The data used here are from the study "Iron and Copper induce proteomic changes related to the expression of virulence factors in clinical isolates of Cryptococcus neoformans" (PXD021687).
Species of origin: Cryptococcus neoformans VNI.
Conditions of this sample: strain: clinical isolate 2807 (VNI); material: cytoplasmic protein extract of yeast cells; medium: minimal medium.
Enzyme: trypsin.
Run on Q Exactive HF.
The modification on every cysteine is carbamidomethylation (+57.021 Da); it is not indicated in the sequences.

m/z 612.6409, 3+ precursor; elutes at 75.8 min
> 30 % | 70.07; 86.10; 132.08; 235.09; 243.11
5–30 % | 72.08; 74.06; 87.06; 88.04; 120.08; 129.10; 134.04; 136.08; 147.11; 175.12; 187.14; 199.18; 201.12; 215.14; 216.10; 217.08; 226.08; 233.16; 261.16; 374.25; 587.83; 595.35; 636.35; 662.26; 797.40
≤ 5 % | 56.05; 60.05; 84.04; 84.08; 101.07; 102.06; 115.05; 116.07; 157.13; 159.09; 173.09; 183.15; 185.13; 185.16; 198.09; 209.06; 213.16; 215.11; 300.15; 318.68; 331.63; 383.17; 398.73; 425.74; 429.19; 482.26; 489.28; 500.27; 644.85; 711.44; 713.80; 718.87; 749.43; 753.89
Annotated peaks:
mz,ion
175.12,y1
374.25,y3
489.28,y4
636.35,y5
318.68,y5 2+
749.43,y6
425.74,y7 2+
587.83,y10 2+
644.85,y11 2+
753.89,y13 2+
797.40,y14 2+
243.11,b2
662.26,b6
226.08,b2-NH3
383.17,b4-H2O
87.06,a1
215.11,a2
187.14,int TI-CO
198.09,int QS-H2O
215.14,int TI
216.10,int QS
233.16,int IF-CO
261.16,int IF
60.05,S immonium
70.07,P immonium
74.06,T immonium
84.04,Q-NH3 immonium
84.08,K-NH3 immonium
86.10,L/I immonium
88.04,D immonium
101.07,Q immonium
120.08,F immonium
Proposed peptide: NQSAM(ox)NPLNTIFDAKR
How sure: almost certain
Modified residues: oxidation on M5
Molecular formula: C77H126N24O26S
Precursor mass error: +0.7 ppm
Matched intensity: 64%
Bond coverage: 10 of 15
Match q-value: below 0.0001
From protein: non-chaperonin molecular chaperone ATPase (CNAG_00334, J9VEL7)
Measured neutral mass: 1834.901 Da
Order not fixed by the main ion series: N1-Q2, A4-M5, P7-N9, A14-K15